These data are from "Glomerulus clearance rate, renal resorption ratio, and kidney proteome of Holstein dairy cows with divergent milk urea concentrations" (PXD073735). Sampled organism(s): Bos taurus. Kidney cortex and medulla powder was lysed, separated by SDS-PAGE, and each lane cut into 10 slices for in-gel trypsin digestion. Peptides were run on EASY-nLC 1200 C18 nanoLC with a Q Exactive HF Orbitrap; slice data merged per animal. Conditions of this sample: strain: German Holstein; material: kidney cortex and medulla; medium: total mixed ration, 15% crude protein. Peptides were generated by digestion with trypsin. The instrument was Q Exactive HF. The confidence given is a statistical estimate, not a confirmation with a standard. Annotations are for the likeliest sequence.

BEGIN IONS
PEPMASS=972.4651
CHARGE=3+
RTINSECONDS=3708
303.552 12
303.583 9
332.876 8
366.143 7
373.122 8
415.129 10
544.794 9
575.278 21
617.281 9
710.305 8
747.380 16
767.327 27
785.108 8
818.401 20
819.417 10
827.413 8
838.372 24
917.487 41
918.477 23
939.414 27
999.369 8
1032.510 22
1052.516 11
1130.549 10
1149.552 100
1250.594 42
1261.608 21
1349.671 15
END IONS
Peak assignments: 710.305 is y7, 767.327 is y8, 838.372 is y9, 939.414 is y10, 1052.516 is y11, 1149.552 is y12, 575.278 is y12(2+), 1250.594 is y13, 1349.671 is y14, 747.380 is b6, 818.401 is b7, 917.487 is b8, 1032.510 is b9, 1261.608 is b11, 617.281 is y13-NH3(2+)
Suggested sequence: SRQDLFAVDTQM(+15.99)GTVTPLTAGGSGGSW(+31.99)K (speculative, 35%); else anything else (fair, 65%)